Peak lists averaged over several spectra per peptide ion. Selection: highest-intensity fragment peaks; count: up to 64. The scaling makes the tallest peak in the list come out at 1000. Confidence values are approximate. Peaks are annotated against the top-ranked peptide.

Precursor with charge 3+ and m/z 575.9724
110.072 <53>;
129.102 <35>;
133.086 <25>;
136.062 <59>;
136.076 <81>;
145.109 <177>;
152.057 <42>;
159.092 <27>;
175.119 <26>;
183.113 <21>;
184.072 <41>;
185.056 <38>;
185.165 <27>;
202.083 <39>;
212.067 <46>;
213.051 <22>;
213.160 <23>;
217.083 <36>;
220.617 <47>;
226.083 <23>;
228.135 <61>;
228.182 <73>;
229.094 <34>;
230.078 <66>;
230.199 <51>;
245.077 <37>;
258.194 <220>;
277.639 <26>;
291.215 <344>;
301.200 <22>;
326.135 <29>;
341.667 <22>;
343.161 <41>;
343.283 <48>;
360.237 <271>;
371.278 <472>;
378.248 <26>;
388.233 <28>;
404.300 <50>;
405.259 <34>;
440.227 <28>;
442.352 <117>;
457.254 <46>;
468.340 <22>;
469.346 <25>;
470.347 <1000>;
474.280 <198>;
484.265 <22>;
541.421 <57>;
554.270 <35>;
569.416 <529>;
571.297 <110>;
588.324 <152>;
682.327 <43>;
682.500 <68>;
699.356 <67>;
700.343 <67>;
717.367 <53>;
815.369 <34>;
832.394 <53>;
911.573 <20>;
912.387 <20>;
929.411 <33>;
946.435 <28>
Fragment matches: 291.215 is y1 +K(itraq4); 258.194 is b1 +(itraq4)-L; 371.278 is b2 +I; 470.347 is b3 +V; 569.416 is b4 +V; 682.500 is b5 +L; 911.573 is b7 +ND; 360.237 is y2-98; 474.280 is y3-98; 588.324 is y4-98; 717.367 is y5-98; 832.394 is y6-98; 946.435 is y7-98; 230.199 is a1; 343.283 is a2; 442.352 is a3; 541.421 is a4; 185.165 is internal-IV-28; 202.083 is internal-ND-28; 213.160 is internal-IV; 217.083 is internal-DE-28; 228.135 is internal-LN; 229.094 is internal-NN; 230.078 is internal-ND; 245.077 is internal-DE; 343.161 is internal-LND; 145.109 is tag ion
Rank 1: (itraq4)-LIVVLNDENNS(ph)K(itraq4) (secure, 99%)
PTMs: an iTRAQ 4-plex tag on the N-terminus, phosphorylation on S11 and an iTRAQ 4-plex tag on K12
Chemical formula: C66[13C]6H125N18[15N]2O26P
Monoisotopic mass: 1724.8954 Da
Intensity explained: 74%
Cleavages seen: 7 of 11
Residues whose order the peaks leave open: N6-D7, E8-S11

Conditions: organism=Plasmodium falciparum. Fragmentation used: HCD.